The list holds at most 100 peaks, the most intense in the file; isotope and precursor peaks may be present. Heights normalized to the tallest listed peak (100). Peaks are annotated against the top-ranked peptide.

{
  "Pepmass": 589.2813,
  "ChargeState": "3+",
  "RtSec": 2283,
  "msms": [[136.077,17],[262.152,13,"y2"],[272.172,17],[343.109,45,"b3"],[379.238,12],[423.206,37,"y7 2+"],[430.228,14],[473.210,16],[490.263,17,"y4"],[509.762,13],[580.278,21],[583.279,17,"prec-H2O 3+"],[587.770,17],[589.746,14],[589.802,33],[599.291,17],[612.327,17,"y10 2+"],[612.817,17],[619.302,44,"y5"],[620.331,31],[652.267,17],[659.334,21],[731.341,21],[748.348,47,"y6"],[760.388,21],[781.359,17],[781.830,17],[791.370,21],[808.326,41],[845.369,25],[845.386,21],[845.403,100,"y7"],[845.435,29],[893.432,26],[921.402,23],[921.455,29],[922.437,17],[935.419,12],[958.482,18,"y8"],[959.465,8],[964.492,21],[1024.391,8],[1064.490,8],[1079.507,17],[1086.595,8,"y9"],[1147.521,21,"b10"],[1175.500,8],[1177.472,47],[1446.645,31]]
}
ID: [Gln->pyro-Glu]-QAC[Carbamidomethyl]AEHKLPEEEVSR
ID confidence: 90%
Elemental formula: C73H116N22O27S; Calculated monoisotopic mass: 1764.8101 Da; Precursor error: +6.8 ppm; Cleavages seen: 9 of 14; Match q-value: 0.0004; From protein: CaBP4 (I6U578); Protein positions: 36-50; Order not fixed by the main ion series: Q1-C3, A4-E5, E12-V13, S14-R15

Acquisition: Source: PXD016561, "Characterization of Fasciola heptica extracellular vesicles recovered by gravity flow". Sample from Fasciola hepatica. Extracellular vesicles from 5 h adult worm excretory-secretory culture, concentrated by gravity flow dialysis (1000 kDa) and 0.2 µm filtered; in-solution trypsin digestion, C18 stage tip, nanoLC-ESI-MS/MS on Orbitrap Fusion, Mascot/Scaffold search. The sample: material: extracellular vesicles from excretory-secretory products; time: adult stage, 5 h culture; extract: gravity flow dialysis isolation. The digest was prepared with trypsin.